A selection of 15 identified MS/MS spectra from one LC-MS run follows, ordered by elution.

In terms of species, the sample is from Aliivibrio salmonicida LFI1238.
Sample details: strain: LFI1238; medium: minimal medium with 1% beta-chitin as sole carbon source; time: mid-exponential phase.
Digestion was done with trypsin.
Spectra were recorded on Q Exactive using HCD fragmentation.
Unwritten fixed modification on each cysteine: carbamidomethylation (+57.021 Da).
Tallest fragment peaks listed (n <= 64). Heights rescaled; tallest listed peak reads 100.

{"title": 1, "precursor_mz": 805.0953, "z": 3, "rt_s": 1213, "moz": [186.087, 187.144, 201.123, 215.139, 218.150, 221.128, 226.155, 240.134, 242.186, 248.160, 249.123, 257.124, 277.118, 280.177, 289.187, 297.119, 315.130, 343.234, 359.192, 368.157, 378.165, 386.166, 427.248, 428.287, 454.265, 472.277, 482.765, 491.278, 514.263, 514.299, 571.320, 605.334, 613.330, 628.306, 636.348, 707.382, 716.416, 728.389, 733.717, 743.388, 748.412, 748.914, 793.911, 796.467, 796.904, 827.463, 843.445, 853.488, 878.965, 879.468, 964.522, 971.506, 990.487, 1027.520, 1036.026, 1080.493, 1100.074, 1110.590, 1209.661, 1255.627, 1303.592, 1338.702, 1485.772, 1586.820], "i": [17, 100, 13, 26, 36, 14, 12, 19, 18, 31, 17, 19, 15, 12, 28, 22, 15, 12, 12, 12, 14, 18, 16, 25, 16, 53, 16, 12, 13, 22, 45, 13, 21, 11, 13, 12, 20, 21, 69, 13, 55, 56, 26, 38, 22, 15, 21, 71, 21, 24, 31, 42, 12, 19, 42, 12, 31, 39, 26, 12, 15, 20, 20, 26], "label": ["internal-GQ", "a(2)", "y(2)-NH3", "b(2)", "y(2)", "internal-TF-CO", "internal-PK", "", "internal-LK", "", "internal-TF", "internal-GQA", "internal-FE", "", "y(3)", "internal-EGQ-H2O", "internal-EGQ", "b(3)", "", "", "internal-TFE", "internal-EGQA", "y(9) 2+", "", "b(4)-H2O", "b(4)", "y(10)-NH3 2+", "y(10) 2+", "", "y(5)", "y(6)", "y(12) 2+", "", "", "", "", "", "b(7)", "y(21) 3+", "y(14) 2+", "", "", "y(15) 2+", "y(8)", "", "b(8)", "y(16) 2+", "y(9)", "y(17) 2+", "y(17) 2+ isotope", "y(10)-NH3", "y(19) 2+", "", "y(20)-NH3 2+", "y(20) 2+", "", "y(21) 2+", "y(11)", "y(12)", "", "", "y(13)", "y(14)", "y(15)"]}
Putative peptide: TLKEGQAVTFEVEQGPKGPQAAK
ID confidence: 99%
Other possibilities: none in contention
Cleavages seen: 17 of 22

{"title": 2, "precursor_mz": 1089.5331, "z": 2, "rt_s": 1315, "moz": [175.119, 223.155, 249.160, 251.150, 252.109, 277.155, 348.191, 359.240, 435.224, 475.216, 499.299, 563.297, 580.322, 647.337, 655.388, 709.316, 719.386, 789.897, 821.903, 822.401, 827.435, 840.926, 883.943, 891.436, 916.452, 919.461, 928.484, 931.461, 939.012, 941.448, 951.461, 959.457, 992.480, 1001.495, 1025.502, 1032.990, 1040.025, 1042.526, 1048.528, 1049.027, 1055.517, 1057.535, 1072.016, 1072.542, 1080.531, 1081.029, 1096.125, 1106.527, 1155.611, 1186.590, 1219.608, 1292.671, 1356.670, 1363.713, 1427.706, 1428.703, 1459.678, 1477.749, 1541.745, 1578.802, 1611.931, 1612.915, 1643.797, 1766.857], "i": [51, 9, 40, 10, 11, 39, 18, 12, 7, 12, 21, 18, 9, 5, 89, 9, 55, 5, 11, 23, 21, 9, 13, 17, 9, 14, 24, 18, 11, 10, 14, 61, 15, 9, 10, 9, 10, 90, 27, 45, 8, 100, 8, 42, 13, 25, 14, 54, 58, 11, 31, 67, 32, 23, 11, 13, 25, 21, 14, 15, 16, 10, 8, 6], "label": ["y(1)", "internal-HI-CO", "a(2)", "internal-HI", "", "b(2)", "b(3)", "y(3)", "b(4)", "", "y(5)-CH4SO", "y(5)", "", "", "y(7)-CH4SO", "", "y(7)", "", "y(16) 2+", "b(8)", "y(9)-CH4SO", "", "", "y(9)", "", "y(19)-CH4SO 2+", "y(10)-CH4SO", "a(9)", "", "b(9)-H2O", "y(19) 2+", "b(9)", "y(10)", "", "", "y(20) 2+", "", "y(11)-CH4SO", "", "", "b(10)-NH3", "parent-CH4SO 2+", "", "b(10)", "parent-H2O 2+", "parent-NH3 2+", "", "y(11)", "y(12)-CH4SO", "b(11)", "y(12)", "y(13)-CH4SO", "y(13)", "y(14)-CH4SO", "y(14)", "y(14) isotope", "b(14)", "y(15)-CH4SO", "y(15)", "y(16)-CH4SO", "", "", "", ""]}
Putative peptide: IYASTTNAHINTGDGVGM(ox)AIR
ID confidence: 99%
Other possibilities: none in contention
Cleavages seen: 16 of 20

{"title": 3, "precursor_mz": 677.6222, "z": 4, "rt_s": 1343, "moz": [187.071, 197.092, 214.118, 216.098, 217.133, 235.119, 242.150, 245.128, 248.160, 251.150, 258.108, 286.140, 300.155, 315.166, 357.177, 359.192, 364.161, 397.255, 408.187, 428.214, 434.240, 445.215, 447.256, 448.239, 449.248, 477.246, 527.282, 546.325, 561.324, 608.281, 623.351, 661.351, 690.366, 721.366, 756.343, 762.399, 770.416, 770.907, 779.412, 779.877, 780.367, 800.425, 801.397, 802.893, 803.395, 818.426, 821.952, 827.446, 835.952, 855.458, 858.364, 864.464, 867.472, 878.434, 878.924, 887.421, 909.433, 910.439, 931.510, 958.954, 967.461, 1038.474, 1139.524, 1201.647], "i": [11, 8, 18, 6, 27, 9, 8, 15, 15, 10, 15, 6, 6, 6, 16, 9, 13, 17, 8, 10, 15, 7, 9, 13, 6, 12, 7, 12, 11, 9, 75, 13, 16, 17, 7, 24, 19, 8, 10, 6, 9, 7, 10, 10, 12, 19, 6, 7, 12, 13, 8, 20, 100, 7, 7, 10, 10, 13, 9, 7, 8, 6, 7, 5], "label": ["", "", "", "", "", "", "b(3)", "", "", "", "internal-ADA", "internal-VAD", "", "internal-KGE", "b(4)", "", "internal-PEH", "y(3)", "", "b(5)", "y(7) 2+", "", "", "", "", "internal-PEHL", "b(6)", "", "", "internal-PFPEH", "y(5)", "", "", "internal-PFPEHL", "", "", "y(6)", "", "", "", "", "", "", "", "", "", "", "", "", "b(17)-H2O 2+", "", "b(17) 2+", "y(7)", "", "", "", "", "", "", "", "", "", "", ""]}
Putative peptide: AVADAVIKHHGKGEVQSIPFPEHLK
ID confidence: 90%
Other possibilities: none in contention
Cleavages seen: 9 of 24
Likely co-fragmented peptide: SGSGRPNSDKVGTVTDSQIQEIAETK, charge 4, m/z 676.84; its peaks: y(2) (248.160), b(5) (445.215), y(4) (448.239), y(5) (561.324), y(6) (690.366), y(7) (818.426), b(9) (858.364), y(8) (931.510)

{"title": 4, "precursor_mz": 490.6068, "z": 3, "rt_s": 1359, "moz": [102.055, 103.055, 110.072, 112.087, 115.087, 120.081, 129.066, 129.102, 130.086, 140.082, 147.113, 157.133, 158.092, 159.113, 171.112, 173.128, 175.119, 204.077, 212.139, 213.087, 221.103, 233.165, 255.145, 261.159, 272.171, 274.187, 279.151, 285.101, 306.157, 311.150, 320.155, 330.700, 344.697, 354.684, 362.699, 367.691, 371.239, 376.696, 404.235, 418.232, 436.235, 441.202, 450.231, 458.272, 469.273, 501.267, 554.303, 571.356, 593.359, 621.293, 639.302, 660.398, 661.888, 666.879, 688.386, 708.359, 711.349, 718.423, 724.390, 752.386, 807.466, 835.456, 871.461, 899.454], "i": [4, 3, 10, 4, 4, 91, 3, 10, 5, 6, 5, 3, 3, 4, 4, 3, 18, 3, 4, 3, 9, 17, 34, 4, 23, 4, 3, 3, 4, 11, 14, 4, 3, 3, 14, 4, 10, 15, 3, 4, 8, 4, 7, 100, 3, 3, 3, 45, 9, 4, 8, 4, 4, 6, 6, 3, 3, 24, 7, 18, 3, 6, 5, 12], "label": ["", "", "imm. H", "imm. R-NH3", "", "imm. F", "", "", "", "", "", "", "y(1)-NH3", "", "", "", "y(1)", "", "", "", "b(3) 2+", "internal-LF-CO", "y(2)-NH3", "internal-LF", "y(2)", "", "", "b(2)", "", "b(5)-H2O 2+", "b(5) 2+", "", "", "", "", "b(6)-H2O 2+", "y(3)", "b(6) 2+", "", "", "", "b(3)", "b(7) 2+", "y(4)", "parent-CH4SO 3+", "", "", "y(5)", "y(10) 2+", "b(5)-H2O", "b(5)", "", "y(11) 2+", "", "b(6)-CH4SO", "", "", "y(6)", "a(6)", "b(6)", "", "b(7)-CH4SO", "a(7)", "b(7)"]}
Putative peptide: M(ox)HRPTLFISVPR
ID confidence: 99%
Other possibilities: none in contention
Cleavages seen: 10 of 11

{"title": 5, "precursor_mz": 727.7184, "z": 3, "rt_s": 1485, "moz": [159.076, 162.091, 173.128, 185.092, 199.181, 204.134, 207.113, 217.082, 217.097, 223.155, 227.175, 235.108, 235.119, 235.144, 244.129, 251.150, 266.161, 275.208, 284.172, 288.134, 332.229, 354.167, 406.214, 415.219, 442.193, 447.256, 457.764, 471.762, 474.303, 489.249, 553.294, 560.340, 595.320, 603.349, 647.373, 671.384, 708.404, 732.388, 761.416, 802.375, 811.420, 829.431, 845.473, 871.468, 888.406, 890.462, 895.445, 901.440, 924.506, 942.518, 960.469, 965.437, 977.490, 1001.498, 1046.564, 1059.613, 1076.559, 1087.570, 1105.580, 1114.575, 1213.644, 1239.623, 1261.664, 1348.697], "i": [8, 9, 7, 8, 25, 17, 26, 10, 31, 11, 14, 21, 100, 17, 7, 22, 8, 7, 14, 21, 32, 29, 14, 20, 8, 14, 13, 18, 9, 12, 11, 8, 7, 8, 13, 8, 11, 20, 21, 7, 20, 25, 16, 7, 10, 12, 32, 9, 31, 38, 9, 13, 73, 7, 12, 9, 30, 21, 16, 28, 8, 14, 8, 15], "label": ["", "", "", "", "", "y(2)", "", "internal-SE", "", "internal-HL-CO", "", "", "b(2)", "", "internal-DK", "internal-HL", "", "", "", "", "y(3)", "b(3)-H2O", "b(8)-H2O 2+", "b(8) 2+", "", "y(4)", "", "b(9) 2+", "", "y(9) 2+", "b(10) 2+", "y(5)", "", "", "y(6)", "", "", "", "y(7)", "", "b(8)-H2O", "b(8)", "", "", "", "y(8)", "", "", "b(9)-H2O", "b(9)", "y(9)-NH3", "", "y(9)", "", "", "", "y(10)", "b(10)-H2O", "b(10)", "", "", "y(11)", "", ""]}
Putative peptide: HPHLSLSGLYVSENSLDKGK
ID confidence: 99%
Other possibilities: none in contention
Cleavages seen: 12 of 19
Likely co-fragmented peptide: FSASPSEQSSDTLIEEAQKK, charge 3, m/z 728.02; its peaks: b(2) (235.108), y(2) (275.208), y(4) (474.303), y(5) (603.349), y(6) (732.388), y(7) (845.473), y(11) (1261.664), y(12) (1348.697)

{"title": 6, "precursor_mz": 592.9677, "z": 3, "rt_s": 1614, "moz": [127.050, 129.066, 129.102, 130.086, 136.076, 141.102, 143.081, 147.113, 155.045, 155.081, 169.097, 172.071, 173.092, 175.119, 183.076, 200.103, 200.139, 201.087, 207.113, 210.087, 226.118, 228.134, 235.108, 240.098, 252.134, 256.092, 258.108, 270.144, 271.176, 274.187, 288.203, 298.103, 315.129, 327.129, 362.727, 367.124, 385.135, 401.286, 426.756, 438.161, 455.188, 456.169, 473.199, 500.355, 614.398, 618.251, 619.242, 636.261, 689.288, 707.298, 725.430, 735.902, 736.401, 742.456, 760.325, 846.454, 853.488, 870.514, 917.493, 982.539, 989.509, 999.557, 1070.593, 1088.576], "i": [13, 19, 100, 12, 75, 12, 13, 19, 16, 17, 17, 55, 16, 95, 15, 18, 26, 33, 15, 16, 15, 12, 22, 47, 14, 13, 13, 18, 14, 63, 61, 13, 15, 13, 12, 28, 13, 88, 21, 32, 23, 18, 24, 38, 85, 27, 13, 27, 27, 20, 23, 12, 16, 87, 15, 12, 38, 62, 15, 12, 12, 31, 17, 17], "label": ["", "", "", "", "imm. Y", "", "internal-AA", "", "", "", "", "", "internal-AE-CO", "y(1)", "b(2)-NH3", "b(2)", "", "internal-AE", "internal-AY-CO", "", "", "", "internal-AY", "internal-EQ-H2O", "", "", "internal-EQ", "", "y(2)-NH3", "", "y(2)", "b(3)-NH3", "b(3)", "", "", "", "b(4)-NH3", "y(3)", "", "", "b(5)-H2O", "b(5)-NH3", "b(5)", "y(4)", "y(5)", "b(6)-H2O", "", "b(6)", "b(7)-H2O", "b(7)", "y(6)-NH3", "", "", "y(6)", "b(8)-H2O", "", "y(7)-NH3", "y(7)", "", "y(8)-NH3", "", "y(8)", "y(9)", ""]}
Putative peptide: QADSAYAAEQQNVILR
ID confidence: 99%
Other possibilities: none in contention
Cleavages seen: 13 of 15

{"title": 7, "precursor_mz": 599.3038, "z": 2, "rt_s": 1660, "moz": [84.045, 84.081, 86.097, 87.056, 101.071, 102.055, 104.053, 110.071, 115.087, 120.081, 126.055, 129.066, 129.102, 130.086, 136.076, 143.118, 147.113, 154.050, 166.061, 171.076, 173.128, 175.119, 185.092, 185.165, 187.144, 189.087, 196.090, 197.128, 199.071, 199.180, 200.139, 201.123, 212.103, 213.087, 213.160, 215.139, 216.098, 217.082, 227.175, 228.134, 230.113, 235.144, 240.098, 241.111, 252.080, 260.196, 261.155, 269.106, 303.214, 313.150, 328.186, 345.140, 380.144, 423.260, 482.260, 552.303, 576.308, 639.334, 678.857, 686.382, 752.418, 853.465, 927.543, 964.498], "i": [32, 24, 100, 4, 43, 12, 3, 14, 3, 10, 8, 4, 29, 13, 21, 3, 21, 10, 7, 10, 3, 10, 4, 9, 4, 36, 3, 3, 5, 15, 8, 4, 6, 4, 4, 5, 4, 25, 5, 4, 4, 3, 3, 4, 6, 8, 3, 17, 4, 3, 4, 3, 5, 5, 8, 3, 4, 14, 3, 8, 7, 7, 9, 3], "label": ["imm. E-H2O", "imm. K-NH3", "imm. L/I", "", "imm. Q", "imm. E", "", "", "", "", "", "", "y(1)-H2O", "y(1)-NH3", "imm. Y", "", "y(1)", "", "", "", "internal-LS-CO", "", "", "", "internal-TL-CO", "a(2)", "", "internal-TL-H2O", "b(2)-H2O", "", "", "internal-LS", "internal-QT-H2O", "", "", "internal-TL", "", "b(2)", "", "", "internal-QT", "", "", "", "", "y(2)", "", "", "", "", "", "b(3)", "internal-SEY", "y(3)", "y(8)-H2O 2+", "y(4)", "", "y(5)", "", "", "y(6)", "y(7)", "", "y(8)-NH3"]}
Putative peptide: SEQTLSEYLK
ID confidence: 99%
Other possibilities: none in contention
Cleavages seen: 8 of 9

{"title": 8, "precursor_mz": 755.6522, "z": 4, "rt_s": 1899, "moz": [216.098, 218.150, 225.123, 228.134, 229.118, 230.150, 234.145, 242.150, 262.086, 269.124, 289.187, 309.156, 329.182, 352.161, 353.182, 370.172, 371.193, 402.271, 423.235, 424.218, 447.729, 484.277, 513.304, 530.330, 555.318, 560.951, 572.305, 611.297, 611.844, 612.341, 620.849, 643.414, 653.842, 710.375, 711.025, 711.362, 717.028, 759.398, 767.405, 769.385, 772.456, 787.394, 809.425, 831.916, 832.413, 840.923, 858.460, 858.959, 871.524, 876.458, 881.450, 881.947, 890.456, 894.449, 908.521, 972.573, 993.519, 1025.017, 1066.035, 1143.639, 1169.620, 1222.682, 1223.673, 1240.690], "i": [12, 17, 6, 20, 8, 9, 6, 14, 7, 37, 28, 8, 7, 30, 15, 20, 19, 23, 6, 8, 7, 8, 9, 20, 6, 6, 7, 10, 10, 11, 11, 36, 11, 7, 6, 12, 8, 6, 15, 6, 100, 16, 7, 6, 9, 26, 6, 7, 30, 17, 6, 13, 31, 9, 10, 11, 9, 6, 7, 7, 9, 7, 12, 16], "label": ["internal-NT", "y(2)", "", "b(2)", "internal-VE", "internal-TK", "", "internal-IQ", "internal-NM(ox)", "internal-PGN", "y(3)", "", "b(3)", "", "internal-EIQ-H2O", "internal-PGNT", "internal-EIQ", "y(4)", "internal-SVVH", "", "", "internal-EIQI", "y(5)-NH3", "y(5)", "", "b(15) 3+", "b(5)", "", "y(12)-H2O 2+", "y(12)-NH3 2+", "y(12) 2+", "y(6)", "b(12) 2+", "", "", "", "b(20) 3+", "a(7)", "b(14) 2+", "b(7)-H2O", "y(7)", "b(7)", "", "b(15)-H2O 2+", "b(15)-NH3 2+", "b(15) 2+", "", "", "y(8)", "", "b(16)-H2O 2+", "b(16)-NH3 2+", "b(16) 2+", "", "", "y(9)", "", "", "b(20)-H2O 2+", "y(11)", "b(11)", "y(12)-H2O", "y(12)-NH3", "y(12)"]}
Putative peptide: INTKDNTPSVVHINM(ox)VPGNTVEIQIAAK
ID confidence: 99%
Other possibilities: none in contention
Cleavages seen: 18 of 27

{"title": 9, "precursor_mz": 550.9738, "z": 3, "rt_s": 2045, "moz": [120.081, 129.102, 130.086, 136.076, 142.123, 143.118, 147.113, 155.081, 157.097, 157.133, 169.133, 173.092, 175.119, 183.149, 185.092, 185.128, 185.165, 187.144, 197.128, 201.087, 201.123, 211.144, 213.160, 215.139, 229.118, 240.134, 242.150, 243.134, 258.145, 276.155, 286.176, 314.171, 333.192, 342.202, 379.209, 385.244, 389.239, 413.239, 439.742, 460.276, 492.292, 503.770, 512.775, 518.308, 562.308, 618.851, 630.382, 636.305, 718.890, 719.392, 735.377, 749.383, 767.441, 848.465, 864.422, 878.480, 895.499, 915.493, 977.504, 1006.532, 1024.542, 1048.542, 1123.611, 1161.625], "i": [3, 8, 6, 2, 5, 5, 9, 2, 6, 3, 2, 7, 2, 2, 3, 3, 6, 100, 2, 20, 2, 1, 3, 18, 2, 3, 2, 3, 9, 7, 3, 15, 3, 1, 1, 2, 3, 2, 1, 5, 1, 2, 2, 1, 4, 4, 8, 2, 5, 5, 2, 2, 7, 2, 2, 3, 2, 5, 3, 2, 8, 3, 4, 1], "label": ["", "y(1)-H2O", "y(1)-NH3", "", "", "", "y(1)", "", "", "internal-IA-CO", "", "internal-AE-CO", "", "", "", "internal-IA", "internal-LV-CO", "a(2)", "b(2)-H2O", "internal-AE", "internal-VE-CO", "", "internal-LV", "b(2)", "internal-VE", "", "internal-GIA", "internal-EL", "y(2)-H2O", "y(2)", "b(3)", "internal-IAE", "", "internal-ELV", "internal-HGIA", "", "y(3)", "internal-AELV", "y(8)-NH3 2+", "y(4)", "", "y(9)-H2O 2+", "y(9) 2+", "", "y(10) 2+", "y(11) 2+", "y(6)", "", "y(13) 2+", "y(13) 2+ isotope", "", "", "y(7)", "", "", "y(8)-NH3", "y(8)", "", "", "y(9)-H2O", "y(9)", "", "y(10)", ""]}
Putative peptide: TIAELVEQHGIAIEK
ID confidence: 99%
Other possibilities: none in contention
Cleavages seen: 12 of 14

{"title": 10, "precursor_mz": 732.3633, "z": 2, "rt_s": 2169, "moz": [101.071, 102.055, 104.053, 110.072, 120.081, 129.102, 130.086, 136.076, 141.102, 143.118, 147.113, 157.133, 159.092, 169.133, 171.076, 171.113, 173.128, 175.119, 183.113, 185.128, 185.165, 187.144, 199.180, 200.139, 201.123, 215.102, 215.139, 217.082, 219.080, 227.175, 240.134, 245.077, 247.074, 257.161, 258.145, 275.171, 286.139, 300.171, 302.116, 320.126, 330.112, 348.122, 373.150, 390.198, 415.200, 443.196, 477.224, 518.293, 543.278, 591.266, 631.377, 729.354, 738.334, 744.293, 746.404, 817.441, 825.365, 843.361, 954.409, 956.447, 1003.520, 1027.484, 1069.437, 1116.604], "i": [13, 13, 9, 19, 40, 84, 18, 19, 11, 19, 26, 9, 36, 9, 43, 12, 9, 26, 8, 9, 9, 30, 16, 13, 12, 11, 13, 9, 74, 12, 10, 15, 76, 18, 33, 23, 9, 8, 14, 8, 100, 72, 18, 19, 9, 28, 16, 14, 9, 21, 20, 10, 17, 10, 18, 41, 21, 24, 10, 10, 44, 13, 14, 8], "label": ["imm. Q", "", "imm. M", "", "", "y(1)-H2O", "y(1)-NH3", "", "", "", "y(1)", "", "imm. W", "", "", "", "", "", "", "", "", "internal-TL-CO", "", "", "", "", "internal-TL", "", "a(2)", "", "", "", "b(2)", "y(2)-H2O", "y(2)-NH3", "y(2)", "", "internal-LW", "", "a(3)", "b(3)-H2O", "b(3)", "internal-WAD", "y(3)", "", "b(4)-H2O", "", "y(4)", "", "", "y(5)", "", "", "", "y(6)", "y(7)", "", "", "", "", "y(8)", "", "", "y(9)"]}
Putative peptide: DMTLWADLKDQK
ID confidence: 99%
Other possibilities: none in contention
Cleavages seen: 10 of 11

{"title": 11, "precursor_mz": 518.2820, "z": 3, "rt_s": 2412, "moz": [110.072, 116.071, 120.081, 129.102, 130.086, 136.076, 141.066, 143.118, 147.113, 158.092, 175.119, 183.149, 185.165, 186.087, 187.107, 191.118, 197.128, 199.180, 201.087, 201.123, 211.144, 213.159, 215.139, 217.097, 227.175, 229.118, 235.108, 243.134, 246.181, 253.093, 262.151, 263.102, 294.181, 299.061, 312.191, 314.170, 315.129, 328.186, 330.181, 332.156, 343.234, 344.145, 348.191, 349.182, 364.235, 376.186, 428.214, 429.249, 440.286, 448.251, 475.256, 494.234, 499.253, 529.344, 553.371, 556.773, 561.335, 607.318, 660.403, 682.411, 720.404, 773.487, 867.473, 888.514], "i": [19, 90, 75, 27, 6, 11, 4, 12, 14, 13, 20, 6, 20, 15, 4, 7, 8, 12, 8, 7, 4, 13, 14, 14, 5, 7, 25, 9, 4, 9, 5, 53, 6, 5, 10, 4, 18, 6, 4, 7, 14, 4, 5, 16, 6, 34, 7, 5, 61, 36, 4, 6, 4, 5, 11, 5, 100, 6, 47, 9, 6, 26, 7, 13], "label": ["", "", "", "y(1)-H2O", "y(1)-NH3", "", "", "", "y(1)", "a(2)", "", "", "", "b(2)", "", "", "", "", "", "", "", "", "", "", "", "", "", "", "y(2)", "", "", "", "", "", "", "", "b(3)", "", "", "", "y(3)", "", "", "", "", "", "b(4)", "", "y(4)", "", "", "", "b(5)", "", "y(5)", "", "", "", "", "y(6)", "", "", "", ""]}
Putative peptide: NAEIAEELELPPVK isolated at M+1
ID confidence: 90%
Other possibilities: none in contention
Cleavages seen: 10 of 13
Likely co-fragmented peptide: LLHDQLFKLDDVP, charge 3, m/z 518.28; its peaks: y(1) (116.071), y(2) (215.139), b(2) (227.175), b(3) (364.235), b(5) (607.318), b(6) (720.404), b(7) (867.473)

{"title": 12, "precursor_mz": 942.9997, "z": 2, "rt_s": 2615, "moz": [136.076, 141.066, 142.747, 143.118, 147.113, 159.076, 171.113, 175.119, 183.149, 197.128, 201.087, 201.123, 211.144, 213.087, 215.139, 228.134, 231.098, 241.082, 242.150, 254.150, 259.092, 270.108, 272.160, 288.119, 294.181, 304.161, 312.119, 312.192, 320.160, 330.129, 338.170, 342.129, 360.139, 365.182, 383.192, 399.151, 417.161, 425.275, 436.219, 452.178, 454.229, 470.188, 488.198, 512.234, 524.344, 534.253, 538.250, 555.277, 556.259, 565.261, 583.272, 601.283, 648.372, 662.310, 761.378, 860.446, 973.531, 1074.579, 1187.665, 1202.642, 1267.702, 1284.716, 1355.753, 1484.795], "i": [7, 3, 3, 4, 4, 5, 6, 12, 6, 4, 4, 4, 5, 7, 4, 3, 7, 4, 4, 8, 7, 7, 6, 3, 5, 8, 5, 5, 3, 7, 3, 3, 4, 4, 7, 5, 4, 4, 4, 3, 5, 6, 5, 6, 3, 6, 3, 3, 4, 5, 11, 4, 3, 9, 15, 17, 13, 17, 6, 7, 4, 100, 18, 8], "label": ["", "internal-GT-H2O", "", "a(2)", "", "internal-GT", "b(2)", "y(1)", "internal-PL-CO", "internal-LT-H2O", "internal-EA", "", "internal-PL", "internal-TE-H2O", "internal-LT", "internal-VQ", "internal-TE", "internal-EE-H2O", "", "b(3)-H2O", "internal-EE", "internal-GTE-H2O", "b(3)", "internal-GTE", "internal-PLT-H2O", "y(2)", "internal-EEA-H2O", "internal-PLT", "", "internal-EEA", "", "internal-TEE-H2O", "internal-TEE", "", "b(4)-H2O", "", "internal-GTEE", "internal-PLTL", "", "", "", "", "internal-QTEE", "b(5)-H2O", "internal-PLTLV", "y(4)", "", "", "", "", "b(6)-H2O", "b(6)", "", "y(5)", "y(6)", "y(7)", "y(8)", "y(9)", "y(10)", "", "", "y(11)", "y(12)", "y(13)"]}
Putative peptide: LGTEEAPLTLVVQTEER
ID confidence: 99%
Other possibilities: none in contention
Cleavages seen: 14 of 16

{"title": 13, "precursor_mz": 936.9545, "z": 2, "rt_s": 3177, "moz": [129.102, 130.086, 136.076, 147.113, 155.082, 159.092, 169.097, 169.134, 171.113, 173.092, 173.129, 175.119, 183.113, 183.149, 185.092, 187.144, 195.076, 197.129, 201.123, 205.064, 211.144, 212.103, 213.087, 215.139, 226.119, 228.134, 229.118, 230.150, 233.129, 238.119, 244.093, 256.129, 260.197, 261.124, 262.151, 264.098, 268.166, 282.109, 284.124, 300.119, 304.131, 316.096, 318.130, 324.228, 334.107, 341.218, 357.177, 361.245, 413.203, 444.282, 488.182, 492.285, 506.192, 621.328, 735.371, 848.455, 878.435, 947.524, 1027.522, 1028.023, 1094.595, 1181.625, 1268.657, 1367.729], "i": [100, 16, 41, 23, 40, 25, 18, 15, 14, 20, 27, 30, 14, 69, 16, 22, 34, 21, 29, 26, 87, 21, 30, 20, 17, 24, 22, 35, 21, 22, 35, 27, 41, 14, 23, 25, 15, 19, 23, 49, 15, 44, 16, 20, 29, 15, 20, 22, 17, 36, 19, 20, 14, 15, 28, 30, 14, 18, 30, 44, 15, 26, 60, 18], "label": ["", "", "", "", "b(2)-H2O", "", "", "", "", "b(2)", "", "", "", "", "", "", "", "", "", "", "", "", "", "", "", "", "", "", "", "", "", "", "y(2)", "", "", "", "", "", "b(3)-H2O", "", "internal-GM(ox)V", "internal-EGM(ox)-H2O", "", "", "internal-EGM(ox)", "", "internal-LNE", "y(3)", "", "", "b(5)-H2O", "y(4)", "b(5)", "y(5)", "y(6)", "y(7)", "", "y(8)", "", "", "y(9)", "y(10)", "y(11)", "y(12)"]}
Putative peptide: ATEGM(ox)VSSFVLNEMTKL
ID confidence: 99%
Other possibilities: none in contention
Cleavages seen: 12 of 16

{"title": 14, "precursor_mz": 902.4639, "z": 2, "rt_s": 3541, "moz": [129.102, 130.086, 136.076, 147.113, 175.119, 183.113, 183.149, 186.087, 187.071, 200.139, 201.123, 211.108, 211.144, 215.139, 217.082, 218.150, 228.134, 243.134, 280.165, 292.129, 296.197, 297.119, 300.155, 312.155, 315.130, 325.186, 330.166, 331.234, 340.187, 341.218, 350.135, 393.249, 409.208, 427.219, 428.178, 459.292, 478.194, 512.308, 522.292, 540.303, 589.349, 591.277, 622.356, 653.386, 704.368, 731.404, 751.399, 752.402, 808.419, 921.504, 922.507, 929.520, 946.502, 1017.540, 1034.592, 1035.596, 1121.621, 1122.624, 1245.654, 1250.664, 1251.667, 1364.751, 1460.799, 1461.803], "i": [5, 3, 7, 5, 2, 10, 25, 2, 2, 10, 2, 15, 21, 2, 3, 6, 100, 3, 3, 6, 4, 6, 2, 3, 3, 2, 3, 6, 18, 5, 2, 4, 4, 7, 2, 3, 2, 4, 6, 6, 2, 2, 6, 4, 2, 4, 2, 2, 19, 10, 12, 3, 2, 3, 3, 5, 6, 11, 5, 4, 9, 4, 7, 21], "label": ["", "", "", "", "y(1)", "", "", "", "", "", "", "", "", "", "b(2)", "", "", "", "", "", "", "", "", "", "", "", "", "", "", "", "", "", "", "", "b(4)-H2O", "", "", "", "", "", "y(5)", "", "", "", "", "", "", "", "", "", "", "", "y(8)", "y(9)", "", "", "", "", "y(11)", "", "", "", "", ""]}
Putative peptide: SEQTIDLAELDAVLMR
ID confidence: 90%
Other possibilities: none in contention
Cleavages seen: 6 of 15
Likely co-fragmented peptide: LNIPLESLIGEYQLAK, charge 2, m/z 901.01; its peaks: y(1) (147.113), y(2) (218.150), b(2) (228.134), y(3) (331.234), b(3) (341.218), y(4) (459.292), y(5) (622.356), y(6) (751.399), y(7) (808.419), y(8) (921.504), y(9) (1034.592), y(10) (1121.621), y(11) (1250.664), y(13) (1460.799)

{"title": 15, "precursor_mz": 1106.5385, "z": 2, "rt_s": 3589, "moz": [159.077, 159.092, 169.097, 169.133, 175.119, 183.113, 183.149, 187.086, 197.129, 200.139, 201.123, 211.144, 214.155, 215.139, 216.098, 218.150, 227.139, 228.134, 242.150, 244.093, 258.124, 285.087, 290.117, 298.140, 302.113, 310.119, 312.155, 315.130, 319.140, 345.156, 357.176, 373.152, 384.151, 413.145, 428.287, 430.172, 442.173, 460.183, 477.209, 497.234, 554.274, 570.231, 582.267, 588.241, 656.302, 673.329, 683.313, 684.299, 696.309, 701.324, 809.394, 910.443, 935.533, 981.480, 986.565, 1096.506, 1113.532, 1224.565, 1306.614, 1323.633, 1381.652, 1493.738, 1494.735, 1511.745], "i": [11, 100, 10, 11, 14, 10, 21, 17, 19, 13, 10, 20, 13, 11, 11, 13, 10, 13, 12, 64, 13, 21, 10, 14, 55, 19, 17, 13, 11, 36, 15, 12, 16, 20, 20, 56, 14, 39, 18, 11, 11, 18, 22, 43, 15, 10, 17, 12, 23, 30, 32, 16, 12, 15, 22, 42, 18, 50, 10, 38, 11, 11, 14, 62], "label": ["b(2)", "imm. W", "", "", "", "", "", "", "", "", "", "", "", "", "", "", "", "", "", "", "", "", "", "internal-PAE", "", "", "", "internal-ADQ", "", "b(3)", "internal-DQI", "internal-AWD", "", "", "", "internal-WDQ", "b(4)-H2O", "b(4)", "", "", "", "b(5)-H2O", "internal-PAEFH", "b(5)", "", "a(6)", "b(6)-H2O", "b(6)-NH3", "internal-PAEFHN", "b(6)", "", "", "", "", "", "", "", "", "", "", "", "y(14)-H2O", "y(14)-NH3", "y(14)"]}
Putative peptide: SAWDQIPAEFHNLTADQVGI
ID confidence: 90%
Other possibilities: none in contention
Cleavages seen: 5 of 19